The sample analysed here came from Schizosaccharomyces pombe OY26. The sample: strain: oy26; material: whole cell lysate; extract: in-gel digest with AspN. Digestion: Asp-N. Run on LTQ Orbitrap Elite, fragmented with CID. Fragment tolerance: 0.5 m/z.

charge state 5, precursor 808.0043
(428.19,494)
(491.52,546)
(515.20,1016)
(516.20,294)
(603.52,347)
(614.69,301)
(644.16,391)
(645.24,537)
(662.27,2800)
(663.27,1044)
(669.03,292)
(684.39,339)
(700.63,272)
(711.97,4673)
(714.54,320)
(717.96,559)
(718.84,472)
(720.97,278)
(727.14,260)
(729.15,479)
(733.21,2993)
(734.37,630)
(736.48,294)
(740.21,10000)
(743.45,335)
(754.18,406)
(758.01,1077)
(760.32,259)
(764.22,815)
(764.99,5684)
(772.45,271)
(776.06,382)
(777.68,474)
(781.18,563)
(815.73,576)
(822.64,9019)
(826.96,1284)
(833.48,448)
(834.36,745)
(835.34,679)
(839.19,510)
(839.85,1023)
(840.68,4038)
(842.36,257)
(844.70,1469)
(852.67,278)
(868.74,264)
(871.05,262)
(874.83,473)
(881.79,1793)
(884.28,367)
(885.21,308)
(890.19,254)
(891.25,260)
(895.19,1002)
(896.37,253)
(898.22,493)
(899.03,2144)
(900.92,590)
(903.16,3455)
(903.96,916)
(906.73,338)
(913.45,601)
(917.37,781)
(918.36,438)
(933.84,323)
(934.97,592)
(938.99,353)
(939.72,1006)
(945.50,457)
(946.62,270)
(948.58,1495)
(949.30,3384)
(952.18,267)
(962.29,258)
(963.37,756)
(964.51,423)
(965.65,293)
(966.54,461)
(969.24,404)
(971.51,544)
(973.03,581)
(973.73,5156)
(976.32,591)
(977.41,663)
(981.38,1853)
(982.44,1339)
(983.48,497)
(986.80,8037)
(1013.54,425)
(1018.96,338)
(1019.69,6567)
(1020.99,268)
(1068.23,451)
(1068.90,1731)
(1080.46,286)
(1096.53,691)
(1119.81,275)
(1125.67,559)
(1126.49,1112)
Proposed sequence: DEIIRITEDC[Carbamidomethyl]NKINVHPRHPYAGNLVFTAFSGSHQ, probable
Molecular formula: C177H271N53O54S
Theoretical neutral mass: 4034.9810 Da
Precursor mass error: +1.0 ppm
Explained intensity: 14%
Bonds covered: 8 of 34
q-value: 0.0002
From protein: 2-isopropylmalate synthase (leu3, O59736)
Protein positions: 323-357
Neutral mass: 4034.985 Da
Fragment annotation:
428.19,y4
515.20,y5 +S
662.27,y6 +F
733.21,y7 +A
834.36,y8 +T
981.38,y9 +F
1080.46,y10 +V
948.58,b24+++
963.37,y9-H2O
516.20,y5 iso1
663.27,y6 iso1
734.37,y7 iso1
964.51,y9-H2O iso1
982.44,y9 iso1